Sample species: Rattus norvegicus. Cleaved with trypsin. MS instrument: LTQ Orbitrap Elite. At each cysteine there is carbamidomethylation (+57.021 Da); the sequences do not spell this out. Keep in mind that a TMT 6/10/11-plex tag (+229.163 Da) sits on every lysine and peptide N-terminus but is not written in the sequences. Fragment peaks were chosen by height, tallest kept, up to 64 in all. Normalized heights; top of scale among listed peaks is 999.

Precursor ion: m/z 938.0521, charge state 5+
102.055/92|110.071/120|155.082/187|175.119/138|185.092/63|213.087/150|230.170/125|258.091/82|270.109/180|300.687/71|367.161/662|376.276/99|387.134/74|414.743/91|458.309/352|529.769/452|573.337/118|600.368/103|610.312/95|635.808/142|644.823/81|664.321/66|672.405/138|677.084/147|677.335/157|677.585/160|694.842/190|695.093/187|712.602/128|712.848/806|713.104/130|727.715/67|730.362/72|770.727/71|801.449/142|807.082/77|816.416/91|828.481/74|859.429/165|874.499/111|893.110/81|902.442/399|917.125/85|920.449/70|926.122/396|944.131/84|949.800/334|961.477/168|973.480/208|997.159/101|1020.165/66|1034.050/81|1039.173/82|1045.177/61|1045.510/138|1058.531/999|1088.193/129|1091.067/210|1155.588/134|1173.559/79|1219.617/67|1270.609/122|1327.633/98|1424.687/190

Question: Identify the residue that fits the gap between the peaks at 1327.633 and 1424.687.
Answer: The observed gap, 97.054, agrees with the residue mass of proline (P), 97.053.

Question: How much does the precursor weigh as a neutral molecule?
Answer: M = (m/z − 1.00728) × 5 = 4685.224 Da.

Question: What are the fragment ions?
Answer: [(175.119, "y1"), (458.309, "y4"), (573.337, "y5"), (672.405, "y6"), (801.449, "y7"), (961.477, "y8"), (1058.531, "y9"), (529.769, "y9++"), (1173.559, "y10"), (1270.609, "y11"), (635.808, "y11++"), (1327.633, "y12"), (664.321, "y12++"), (1424.687, "y13"), (712.848, "y13++"), (600.368, "b3"), (300.687, "b3++"), (828.481, "b5"), (414.743, "b5++"), (1219.617, "b8"), (610.312, "b8++"), (1091.067, "b14++"), (727.715, "b14+++"), (1155.588, "b15++"), (770.727, "b15+++"), (816.416, "b16+++"), (859.429, "b17+++"), (902.442, "b18+++"), (926.122, "b19+++"), (949.800, "b20+++"), (973.480, "b21+++"), (997.159, "b22+++"), (1045.177, "b24+++"), (1088.193, "b25+++"), (155.082, "int(PG)"), (185.092, "int(PD-CO)"), (213.087, "int(PD)"), (258.091, "int(PC)"), (270.109, "int(GPD)"), (367.161, "int(PGPD)"), (387.134, "int(PCE)"), (102.055, "imm. E"), (110.071, "imm. H"), (230.170, "tag ion"), (1045.510, "b24+++ M+1")]

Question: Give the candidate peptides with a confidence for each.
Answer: RVDIDEFDENKFVDEHEEAAAASGEPGPDPCEVDGLLR (confidence 99%)

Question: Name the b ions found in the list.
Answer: b3, b5, b8, b14, b15, b16, b17, b18, b19, b20, b21, b22, b24 and b25.

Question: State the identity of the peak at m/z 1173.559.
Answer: The peak at m/z 1173.559 belongs to y10, i.e. the last 10 residues (DPCEVDGLLR), charge 1+.

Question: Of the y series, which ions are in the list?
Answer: y1, y4, y5, y6, y7, y8, y9, y10, y11, y12 and y13.